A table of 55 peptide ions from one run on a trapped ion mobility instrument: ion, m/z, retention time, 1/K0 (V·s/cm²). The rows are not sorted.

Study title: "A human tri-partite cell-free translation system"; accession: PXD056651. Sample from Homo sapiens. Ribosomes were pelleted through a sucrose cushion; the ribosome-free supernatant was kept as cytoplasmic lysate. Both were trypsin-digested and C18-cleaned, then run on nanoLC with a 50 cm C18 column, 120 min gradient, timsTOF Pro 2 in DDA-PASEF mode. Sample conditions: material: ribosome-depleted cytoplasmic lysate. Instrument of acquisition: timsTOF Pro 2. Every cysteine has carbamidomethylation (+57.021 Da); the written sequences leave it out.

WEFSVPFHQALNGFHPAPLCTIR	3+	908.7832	98.4	1.009
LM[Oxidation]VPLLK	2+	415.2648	69.7	0.766
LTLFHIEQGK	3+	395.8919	58.9	0.767
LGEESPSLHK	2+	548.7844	19.3	0.869
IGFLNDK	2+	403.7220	47.6	0.741
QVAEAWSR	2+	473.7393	27.0	0.808
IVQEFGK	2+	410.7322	25.8	0.746
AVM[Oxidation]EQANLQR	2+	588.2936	18.7	0.859
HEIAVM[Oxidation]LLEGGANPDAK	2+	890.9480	60.9	1.099
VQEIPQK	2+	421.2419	16.5	0.794
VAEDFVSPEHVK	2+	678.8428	39.1	0.960
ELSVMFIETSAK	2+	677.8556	81.0	0.971
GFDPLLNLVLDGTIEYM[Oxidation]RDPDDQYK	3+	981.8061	104.6	1.036
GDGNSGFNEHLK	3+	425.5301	19.9	0.707
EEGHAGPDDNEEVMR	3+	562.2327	20.0	0.790
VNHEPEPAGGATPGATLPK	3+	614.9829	36.4	0.860
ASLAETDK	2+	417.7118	12.1	0.749
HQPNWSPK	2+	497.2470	14.9	0.847
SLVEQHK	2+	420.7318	9.3	0.749
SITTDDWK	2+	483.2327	34.2	0.789
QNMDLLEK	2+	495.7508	42.6	0.854
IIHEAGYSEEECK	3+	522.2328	19.6	0.772
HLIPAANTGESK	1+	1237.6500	22.3	1.537
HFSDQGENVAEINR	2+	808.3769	31.7	1.011
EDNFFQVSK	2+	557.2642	53.2	0.849
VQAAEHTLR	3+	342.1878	12.0	0.711
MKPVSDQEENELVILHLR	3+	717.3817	70.5	0.984
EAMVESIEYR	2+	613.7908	49.8	0.913
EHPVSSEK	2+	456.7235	3.9	0.774
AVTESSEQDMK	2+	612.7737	13.9	0.917
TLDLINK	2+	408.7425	44.9	0.752
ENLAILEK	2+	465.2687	50.6	0.811
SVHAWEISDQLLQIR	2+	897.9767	85.4	1.090
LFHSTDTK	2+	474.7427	12.0	0.811
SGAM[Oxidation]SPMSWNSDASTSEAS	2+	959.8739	55.3	1.098
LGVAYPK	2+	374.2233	35.1	0.726
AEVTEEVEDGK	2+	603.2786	22.9	0.868
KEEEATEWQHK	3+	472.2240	11.7	0.761
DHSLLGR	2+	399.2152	21.0	0.748
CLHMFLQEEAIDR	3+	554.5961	65.3	0.828
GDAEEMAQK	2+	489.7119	11.3	0.796
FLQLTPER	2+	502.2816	57.0	0.817
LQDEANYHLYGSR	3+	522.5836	36.7	0.860
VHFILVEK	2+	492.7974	51.9	0.836
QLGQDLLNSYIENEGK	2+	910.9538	80.8	1.097
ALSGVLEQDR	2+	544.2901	41.1	0.855
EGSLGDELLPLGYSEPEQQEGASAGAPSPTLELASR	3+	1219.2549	103.1	1.173
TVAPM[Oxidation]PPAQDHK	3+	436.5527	17.1	0.756
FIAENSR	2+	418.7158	17.5	0.773
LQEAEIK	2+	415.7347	20.1	0.772
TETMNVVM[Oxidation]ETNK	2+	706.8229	32.0	0.950
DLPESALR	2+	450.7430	43.0	0.781
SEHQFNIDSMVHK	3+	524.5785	43.7	0.786
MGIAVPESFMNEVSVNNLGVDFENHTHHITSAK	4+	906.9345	93.9	1.071
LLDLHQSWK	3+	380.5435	52.9	0.743